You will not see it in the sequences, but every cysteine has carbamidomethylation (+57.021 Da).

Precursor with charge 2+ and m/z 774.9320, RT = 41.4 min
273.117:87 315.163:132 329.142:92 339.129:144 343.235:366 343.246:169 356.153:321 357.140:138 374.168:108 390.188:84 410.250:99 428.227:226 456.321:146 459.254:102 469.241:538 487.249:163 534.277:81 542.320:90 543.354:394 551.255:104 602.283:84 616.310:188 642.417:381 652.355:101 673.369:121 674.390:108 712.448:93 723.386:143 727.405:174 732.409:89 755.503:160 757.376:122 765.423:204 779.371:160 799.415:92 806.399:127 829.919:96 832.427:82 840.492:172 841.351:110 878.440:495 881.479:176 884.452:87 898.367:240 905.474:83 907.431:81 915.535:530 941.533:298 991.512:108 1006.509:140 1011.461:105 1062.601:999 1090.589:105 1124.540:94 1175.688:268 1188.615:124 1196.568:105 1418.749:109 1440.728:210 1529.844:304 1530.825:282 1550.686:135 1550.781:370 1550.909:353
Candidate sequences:
  SNATIFCLVSIPVK	0.99
PTMs: only the fixed ones | Formula: C70H117N17O20S | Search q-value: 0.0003 | From protein: Junctional cadherin 5-associated protein (Jcad, Q5DTX6) | Organism: Mus musculus | Observed mass: 1547.849 Da
Matched peaks:
mz,ion
1062.601,y9
469.241,b5-H2O
915.535,y8
543.354,y5
642.417,y6
343.235,y3
356.153,b4-H2O
1175.688,y10
616.310,b6-H2O
487.249,b5
755.503,y7
456.321,y4
1006.509,b9
357.140,b4-NH3
1188.615,b11-H2O
374.168,b4
674.390,y12++
459.254,a5
273.117,b3
534.277,int(IFCL)
907.431,b8

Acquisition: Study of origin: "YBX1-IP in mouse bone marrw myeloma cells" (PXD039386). The sample was prepared from Mus musculus. Proteins interacting with YBX1 were immunoprecipitated from total lysate of mouse bone marrow myeloma cells using a YBX1 antibody and identified by mass spectrometry. Conditions of this sample: material: bone marrow myeloma cells; treatment: immunoprecipitation with anti-YBX1 antibody; extract: YBX1 immunoprecipitate, in-gel trypsin digest. Enzyme: trypsin. For these measurements the instrument was Q Exactive HF and fragmentation was done by CID.